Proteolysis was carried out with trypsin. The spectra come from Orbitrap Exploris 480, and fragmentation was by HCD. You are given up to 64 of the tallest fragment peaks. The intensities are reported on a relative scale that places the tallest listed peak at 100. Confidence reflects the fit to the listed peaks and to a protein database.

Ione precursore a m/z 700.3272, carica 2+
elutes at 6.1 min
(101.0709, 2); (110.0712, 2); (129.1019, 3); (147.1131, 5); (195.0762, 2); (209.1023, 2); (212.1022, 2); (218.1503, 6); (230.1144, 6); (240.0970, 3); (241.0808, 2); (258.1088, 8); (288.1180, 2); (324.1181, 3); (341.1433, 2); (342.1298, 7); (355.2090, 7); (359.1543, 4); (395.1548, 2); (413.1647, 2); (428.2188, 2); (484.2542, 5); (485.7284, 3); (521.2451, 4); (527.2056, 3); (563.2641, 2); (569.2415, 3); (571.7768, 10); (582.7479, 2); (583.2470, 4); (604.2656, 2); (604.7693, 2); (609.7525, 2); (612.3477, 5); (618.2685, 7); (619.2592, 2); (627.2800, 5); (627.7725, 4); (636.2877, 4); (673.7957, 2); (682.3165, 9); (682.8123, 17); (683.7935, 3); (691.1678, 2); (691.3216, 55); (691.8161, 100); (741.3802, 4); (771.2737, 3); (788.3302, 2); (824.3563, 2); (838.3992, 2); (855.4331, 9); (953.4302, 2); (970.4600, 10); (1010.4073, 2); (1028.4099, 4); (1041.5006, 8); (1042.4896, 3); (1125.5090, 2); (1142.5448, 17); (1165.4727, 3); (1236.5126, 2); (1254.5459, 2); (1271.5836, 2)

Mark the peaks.
147.1131 y(1)
218.1503 y(2)
355.2090 y(3)
484.2542 y(4)
612.3477 y(5)
741.3802 y(6)
855.4331 y(7)
428.2188 y(7)++
970.4600 y(8)
485.7284 y(8)++
1041.5006 y(9)
521.2451 y(9)++
1142.5448 y(10)
571.7768 y(10)++
1271.5836 y(11)
636.2877 y(11)++
258.1088 b(2)
359.1543 b(3)
627.2800 b(11)++
129.1019 y(1)-H2O
838.3992 y(7)-NH3
953.4302 y(8)-NH3
1125.5090 y(10)-NH3
563.2641 y(10)-NH3++
1254.5459 y(11)-NH3
627.7725 y(11)-NH3++
240.0970 b(2)-H2O
241.0808 b(2)-NH3
341.1433 b(3)-H2O
342.1298 b(3)-NH3
413.1647 b(4)-NH3
527.2056 b(5)-H2O
771.2737 b(7)-NH3
1028.4099 b(9)-NH3
1165.4727 b(10)-NH3
582.7479 b(10)-H2O++
583.2470 b(10)-NH3++
1236.5126 b(11)-NH3
618.2685 b(11)-H2O++
101.0709 a(1)
230.1144 a(2)
691.3216 prec-H2O++
691.8161 prec-NH3++
209.1023 int(HA)
288.1180 int(TAD)
110.0712 imm. H

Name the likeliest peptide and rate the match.
#1 QETADNEKEHAK (99%)